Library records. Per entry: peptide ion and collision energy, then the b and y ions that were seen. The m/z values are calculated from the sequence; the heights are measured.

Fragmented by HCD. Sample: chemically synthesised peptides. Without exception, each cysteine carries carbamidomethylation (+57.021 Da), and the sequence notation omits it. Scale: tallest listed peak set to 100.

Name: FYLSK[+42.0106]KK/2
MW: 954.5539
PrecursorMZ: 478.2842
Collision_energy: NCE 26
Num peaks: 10
147.113 4 y_1
275.208 5 y_2
311.139 35 b_2
323.218 11 y_5^2
404.750 25 y_6^2
424.223 3 b_3
445.313 6 y_3
532.345 39 y_4
645.429 100 y_5
808.493 23 y_6

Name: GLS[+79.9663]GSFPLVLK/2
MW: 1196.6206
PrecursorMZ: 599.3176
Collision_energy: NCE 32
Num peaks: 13
147.113 34 y_1
171.113 24 b_2
260.197 57 y_2
338.111 12 b_3
358.739 4 y_6^2
359.265 22 y_3
472.349 6 y_4
514.265 3 y_9^2
569.402 100 y_5
716.471 58 y_6
803.503 33 y_7
860.524 34 y_8
1027.522 27 y_9

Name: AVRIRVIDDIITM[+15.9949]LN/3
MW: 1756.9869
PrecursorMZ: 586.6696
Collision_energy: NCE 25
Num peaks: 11
133.061 30 y_1
246.145 16 y_2
393.180 3 y_3
462.293 3 b_8^2
494.228 3 y_4
519.806 6 b_9^2
576.348 10 b_10^2
632.890 35 b_11^2
683.414 20 b_12^2
756.932 100 b_13^2
813.474 66 b_14^2